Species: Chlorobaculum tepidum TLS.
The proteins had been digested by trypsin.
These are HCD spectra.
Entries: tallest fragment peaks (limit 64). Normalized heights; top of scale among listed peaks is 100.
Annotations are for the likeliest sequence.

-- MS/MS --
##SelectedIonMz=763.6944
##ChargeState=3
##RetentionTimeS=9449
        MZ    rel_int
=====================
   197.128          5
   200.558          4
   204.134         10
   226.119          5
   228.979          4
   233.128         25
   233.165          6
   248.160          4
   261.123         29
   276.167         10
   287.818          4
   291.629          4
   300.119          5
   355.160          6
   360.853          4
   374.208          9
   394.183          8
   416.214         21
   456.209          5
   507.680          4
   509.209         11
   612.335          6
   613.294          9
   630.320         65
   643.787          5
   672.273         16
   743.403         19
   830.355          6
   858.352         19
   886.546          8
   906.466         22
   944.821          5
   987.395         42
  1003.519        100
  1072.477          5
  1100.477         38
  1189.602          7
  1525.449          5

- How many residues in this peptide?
  The peptide has 19 residues.

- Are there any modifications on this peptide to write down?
  No, there is none to report.

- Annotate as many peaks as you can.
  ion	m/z
y2 +TR	276.167
y5 +PQE	630.320
y6 +L	743.403
y7 +Y	906.466
y8 +P	1003.519
y9 +W	1189.602
b5	394.183
b6 +D	509.209
b7 +Y	672.273
b8 +W	858.352
b9 +E	987.395
b10 +I	1100.477
b11(2+) +W	643.787
y5-17	613.294
a8	830.355
a10	1072.477
int. PQ	226.119
int. PY-28	233.128
int. PY	261.123
int. PQE	355.160
int. PYL	374.208
int. PQET	456.209

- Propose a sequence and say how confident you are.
  AGGAHDYWEIWPYLPQETR, high, 99%

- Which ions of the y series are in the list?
  y2, y5, y6, y7, y8 and y9.

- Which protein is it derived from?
  Membrane-bound lytic murein transglycosylase, putative (CT0979, Q8KDR6), residues 285 to 303.

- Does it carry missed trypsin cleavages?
  No site was missed.